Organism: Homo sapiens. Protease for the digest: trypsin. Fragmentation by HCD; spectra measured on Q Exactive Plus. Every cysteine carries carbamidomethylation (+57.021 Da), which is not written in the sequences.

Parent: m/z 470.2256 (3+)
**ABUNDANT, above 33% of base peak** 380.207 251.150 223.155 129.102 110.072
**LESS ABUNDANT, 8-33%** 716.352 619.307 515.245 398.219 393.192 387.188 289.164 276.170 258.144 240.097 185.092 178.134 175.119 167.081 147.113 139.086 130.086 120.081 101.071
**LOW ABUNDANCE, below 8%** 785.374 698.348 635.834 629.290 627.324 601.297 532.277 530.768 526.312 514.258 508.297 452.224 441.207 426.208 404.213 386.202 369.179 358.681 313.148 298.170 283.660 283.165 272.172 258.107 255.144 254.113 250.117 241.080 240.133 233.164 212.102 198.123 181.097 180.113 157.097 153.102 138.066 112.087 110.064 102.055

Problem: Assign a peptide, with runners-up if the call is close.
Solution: HLFKS[Phospho]PSQQEK (99%)

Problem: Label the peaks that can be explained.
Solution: 101.071 -> immonium Q | 102.055 -> immonium E | 110.072 -> immonium H | 120.081 -> immonium F | 129.102 -> y1-H2O | 130.086 -> y1-NH3 | 147.113 -> y1 | 157.097 -> internal PS-CO | 167.081 -> internal PS-H2O | 185.092 -> internal PS | 223.155 -> a2 | 240.097 -> internal QE-H2O | 251.150 -> b2 | 255.144 -> b4-NH3^2+ | 258.107 -> internal QE | 258.144 -> y2-H2O | 276.170 -> internal FK | 298.170 -> b5-H3PO4^2+ | 313.148 -> internal PSQ | 358.681 -> y6^2+ | 380.207 -> b3-H2O | 386.202 -> y3-H2O | 387.188 -> y3-NH3 | 393.192 -> y7-H3PO4^2+ | 398.219 -> b3 | 404.213 -> y3 | 441.207 -> internal PSQQ | 508.297 -> b4-H2O | 514.258 -> y4-H2O | 515.245 -> y4-NH3 | 526.312 -> b4 | 530.768 -> y9-H3PO4^2+ | 532.277 -> y4 | 601.297 -> y5-H2O | 619.307 -> y5 | 698.348 -> y6-H2O | 716.352 -> y6 | 785.374 -> y7-H3PO4

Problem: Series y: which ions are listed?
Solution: y1, y3, y4, y5 and y6.

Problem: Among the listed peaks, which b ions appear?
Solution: b2, b3 and b4.

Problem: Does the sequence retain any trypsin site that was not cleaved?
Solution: No cut occurred after K4, so the count is 1.